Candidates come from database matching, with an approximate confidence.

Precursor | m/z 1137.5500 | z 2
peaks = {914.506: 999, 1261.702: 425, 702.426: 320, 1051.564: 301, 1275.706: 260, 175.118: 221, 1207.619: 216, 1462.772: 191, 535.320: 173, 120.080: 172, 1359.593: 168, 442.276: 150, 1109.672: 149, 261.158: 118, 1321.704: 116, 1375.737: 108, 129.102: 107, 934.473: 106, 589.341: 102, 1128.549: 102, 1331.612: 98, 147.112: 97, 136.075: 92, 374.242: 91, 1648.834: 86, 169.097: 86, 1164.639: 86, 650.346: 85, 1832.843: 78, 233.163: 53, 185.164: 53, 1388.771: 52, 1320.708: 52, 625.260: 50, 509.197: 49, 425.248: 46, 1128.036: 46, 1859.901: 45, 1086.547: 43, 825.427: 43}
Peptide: AYGDFAWSNPLHPDIFPGLR isolated at M+1 (good)
Modifications: none
Molecular formula: C108H149N27O28
Calculated mass: 2272.1065 Da
Intensity explained: 67%
Organism: Homo sapiens
Neutral mass: 2273.085 Da (M+1 peak)
Order not fixed by the main ion series: A1-A6, P13-D14, P17-L19
Explained peaks: 175.118 [y1]; 442.276 [y4]; 589.341 [y5]; 702.426 [y6]; 914.506 [y8]; 1051.564 [y9]; 1164.639 [y10]; 1261.702 [y11]; 1375.737 [y12]; 1462.772 [y13]; 1648.834 [y14]; 625.260 [b6]; 1359.593 [b12]; 425.248 [y4-NH3]; 1331.612 [a12]; 1128.036 [parent-H2O 2+]; 1128.549 [parent-NH3 2+]; 233.163 [int IF-CO]; 261.158 [int IF]; 120.080 [imm(F)]; 136.075 [imm(Y)]

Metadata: The sample was obtained from Homo sapiens. Experimental condition: run type: fraction series; strain: HEK293; material: cells; dose: 1 mg peptide; fraction: 03. The enzyme used for digestion was trypsin. Fragmented using HCD.